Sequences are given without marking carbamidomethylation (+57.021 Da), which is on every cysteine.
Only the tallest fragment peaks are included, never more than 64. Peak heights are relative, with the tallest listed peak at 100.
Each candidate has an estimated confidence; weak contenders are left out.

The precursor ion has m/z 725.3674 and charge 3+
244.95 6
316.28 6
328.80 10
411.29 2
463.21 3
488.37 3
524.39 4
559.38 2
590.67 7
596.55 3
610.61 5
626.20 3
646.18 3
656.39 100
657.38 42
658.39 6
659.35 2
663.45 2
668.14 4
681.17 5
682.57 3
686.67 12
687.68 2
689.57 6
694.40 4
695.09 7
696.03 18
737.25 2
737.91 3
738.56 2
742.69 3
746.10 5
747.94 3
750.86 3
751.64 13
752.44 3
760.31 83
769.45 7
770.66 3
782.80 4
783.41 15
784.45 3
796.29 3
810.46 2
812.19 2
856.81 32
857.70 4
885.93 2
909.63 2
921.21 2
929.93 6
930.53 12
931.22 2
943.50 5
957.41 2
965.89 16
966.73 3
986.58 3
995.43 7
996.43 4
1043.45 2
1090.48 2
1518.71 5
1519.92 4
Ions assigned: 488.37: y4+ | 559.38: y5+ +A | 656.39: y6+ +P | 328.80: y6++ | 769.45: y7+ +L | 590.67: y11++ | 626.20: y12++ +A | 783.41: y15++ +AEN | 856.81: y16++ +F | 929.93: y17++ +F | 965.89: y18++ +A | 316.28: b3+ +DEA | 463.21: b4+ +F | 810.46: b7+ +FAE | 995.43: b9+ +NA | 1518.71: b14+ | 760.31: b14++ | 986.58: b18++ | 696.03: b19+++ +I | 751.64: b14-NH3++ or y7-H2O+ | 657.38: y6+ isotope | 996.43: b9+ isotope
Sequence: DEAFFAENAPKNALPAERIA, probability 0.99
Modifications: none
Molecular formula: C97H148N26O31
Calculated mass: 2173.0804 Da
Error: -0.0 ppm
Matched intensity: 71%
From protein: Large ribosomal subunit protein eL6 (rpl6, P79071)
Protein positions: 136-155
Taxon: Schizosaccharomyces pombe
Order not shown by the fragments: D1-E2, A6-E7, P10-A13, E17-R18

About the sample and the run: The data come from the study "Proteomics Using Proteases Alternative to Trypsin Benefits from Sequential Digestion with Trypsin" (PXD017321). Sample source (organism): Schizosaccharomyces pombe OY26. Tandem mass spectra were obtained on LTQ Orbitrap Elite by means of CID fragmentation. Fragment m/z values are accurate only to about 0.5.